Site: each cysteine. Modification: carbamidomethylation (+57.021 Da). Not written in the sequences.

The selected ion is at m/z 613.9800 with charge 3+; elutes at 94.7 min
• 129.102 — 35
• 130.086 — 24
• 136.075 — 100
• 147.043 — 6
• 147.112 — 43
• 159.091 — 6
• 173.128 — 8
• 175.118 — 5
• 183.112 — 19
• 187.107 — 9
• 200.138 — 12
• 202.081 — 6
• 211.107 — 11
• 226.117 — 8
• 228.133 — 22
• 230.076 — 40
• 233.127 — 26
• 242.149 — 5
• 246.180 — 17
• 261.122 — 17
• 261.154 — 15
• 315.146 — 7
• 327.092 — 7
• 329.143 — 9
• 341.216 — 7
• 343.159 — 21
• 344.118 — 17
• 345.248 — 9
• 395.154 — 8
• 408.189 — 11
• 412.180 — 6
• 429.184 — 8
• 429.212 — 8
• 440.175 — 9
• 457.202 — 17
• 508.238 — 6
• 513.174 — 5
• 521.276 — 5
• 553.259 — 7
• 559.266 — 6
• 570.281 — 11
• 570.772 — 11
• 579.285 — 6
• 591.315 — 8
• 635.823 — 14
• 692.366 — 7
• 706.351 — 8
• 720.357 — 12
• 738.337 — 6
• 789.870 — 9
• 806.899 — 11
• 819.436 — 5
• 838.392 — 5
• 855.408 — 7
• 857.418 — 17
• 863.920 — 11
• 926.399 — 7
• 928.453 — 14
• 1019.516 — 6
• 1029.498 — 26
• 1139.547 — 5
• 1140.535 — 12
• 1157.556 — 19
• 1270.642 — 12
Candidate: INDNLLQTAHEMDVVK (high)
PTMs: none | Molecular formula: C78H130N22O27S | Calculated monoisotopic mass: 1838.9196 Da | Mass error: -0.8 ppm | Share of listed intensity explained: 62% | Cleavages seen: 14 of 15 | Source protein: GDP-L-fucose synthase (GFUS, A0A671UWY8)
Marked peaks: 147.112 -> y1; 230.076 -> internal-ND; 129.102 -> y1-18; 1029.498 -> y9; 130.086 -> y1-17; 228.133 -> b2; 343.159 -> b3; 1157.556 -> y10; 344.118 -> internal-NDN; 857.418 -> y7; 246.180 -> y2; 457.202 -> b4; 635.823 -> y11^2; 928.453 -> y8; 200.138 -> a2; 720.357 -> y6; 1270.642 -> y11; 1140.535 -> y10-17; 570.281 -> b5; 570.772 -> y10-17^2; 863.920 -> y15^2; 806.899 -> y14^2; 211.107 -> b2-17; 440.175 -> b4-17; 345.248 -> y3; 429.212 -> y7^2; 591.315 -> y5; 173.128 -> y3^2; 692.366 -> y12^2; 553.259 -> b5-17; 855.408 -> y15-17^2; 341.216 -> internal-NLL; 579.285 -> y10^2; 202.081 -> internal-ND-28; 1139.547 -> y10-18; 513.174 -> internal-HEMD; 242.149 -> internal-LQ
Likely also present: YPYVCHAELNAIM(+15.99)NK (3+, m/z 613.62): 261.122 -> b2; 261.154 -> y2; 408.189 -> y3; 521.276 -> y4; 706.351 -> y6; 819.436 -> y7; 1019.516 -> y9

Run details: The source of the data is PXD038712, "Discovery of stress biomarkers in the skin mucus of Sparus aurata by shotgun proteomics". The sample material stems from Sparus aurata. Sample details: material: skin mucus; treatment: hypoxia. The protein sample was treated with trypsin for digestion. MS used: Q Exactive.